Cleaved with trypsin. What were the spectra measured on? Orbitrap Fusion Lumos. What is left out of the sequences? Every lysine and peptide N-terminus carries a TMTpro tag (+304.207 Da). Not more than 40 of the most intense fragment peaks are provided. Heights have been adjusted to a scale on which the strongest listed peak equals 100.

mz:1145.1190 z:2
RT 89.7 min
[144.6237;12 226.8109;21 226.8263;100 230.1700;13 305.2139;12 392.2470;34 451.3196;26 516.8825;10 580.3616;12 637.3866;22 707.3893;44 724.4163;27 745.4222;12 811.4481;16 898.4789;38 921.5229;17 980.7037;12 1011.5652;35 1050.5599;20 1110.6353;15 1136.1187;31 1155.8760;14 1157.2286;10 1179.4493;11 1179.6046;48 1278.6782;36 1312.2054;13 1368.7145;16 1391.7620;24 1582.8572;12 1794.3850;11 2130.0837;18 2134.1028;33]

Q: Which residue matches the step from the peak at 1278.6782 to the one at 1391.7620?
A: Here the gap is 113.0838, a match for leucine or isoleucine (L/I) with its residue mass of 113.0841.

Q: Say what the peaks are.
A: 305.2139 [intact tag], 392.2470 [b1], 451.3196 [y1], 580.3616 [y2], 637.3866 [y3], 707.3893 [b4], 724.4163 [y4], 811.4481 [y5], 898.4789 [y6], 921.5229 [b6], 1011.5652 [y7], 1050.5599 [b7], 1110.6353 [y8], 1136.1187 [parent-H2O++], 1179.6046 [b8], 1278.6782 [b9], 1368.7145 [y10], 1391.7620 [b10], 1582.8572 [y12]

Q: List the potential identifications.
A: SLSDTLEEVLSSSGEK, confident

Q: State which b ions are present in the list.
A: b1, b4, b6, b7, b8, b9 and b10.

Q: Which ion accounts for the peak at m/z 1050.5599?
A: It is b7 at m/z 1050.5599: the first 7 residues (SLSDTLE), charge 1+.

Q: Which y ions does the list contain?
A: y1, y2, y3, y4, y5, y6, y7, y8, y10 and y12.

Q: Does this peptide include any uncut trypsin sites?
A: None.